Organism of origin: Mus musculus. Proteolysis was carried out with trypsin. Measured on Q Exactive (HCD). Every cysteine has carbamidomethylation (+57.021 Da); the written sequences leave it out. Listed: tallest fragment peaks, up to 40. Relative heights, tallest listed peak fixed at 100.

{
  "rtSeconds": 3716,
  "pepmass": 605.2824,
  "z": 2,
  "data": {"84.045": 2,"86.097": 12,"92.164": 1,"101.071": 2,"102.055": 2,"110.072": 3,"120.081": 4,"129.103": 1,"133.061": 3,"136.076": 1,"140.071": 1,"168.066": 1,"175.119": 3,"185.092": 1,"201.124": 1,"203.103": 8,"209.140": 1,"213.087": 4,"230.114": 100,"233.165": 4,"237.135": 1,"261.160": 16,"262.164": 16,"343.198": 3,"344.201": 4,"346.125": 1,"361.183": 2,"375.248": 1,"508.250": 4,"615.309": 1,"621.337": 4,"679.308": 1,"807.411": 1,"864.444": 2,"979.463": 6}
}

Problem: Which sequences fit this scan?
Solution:
1. TEDGWIFGER (prob. 99%)

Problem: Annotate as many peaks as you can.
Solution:
L/I immonium: 86.097
a(2): 203.103
y(8): 979.463
b(2)-H2O: 213.087
y(5): 621.337
y(4): 508.250
F immonium: 120.081
y(1): 175.119
E-H2O immonium: 84.045
E immonium: 102.055
y(7): 864.444
y(3): 361.183
y(6): 807.411
b(3): 346.125